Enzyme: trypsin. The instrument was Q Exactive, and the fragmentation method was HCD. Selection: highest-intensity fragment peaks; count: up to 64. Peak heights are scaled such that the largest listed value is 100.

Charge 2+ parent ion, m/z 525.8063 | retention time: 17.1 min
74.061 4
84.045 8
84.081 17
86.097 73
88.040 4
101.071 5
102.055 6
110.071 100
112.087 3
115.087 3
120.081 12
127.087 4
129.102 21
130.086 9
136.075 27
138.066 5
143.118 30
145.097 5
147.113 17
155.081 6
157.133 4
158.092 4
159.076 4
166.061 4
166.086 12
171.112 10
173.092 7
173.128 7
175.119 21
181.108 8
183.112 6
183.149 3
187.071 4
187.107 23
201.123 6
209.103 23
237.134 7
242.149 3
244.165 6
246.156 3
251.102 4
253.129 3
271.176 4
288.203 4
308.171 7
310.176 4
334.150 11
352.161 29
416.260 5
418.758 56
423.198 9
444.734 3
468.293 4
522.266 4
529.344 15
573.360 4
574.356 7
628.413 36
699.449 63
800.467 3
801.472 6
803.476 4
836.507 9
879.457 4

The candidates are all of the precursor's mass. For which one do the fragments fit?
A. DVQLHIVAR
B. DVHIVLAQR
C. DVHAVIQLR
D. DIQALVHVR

Selected: C, DVHAVIQLR. b and y ion matches: 5 for A, 6 for B, 12 for C and 2 for D.

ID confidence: firm, 99%
Annotated peaks:
175.119  y1
288.203  y2
416.260  y3
529.344  y4
628.413  y5
699.449  y6
836.507  y7
418.758  y7 2+
468.293  y8 2+
352.161  b3
423.198  b4
522.266  b5
158.092  y1-NH3
271.176  y2-NH3
334.150  b3-H2O
88.040  a1
187.107  a2
143.118  internal-AV-CO
171.112  internal-AV
181.108  internal-HA-CO
209.103  internal-HA
237.134  internal-VH
242.149  internal-IQ
308.171  internal-VHA
84.045  immonium Q-NH3
86.097  immonium L/I
101.071  immonium Q
110.071  immonium H
112.087  immonium R-NH3